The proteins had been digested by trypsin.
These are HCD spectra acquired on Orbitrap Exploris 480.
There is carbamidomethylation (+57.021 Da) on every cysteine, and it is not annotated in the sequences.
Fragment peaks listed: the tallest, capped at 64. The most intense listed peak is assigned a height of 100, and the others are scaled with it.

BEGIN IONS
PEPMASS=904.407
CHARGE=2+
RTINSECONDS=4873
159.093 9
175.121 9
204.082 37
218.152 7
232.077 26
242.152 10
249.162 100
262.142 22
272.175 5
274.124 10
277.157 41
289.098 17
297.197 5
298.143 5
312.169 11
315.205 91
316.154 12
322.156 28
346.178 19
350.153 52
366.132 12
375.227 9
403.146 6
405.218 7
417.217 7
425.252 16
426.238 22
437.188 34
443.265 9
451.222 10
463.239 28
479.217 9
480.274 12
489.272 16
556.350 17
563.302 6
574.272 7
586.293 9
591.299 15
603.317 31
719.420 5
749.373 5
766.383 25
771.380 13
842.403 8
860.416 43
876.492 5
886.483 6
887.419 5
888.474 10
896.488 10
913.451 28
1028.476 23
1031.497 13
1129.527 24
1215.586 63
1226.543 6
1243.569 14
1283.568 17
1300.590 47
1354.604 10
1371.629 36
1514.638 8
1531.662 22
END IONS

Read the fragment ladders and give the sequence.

The precursor appears at m/z 904.407 with charge 2+; its neutral mass is 1806.799 Da.

Reading from the C-terminal end, the y series starts at water plus a proton (19.018):
y2 262.142: +243.124 = perhaps D + K, or R + S (order unknown)
y3 375.227: +113.085 = L/I
y4 489.272: +114.045 = N
y5 603.317: +114.045 = N
y6 766.383: +163.066 = Y
y7 913.451: +147.068 = F
y8 1028.476: +115.025 = D
y9 1129.527: +101.051 = T
y10 1243.569: +114.042 = N
y11 1300.590: +57.021 = G
y12 1371.629: +71.039 = A
y13 1531.662: +160.033 = C(+57.02)
From: last y ion; to: whole peptide (MH+); difference: 276.14 = perhaps L/I + Y (order unknown)

From a start of one proton (1.007), the b ions read from the N-terminal end:
b2 277.157: +276.150 = perhaps L/I + Y (order unknown)
b3 437.188: +160.031 = C(+57.02)

That gives [gap 276.150]CAGNTDFYNNL[gap 243.124]; these steps do not settle the rest. L = Leu or Ile.

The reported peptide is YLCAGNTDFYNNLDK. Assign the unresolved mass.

YL weighs 276.147, for the gap of 276.150.
DK weighs 243.122, for the gap of 243.124.
Its calculated mass is 1806.788 Da, and the precursor gives 1806.799.

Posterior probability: 0.99
What each peak is: 204.082 -> int CA-28; 232.077 -> int CA; 249.162 -> a2; 262.142 -> y2; 274.124 -> int LC; 277.157 -> b2; 289.098 -> int CAG; 375.227 -> y3; 403.146 -> int CAGN; 437.188 -> b3; 489.272 -> y4; 586.293 -> y5-17; 603.317 -> y5; 766.383 -> y6; 913.451 -> y7; 1028.476 -> y8; 1129.527 -> y9; 1226.543 -> y10-17; 1243.569 -> y10; 1283.568 -> y11-17; 1300.590 -> y11; 1354.604 -> y12-17; 1371.629 -> y12; 1514.638 -> y13-17; 1531.662 -> y13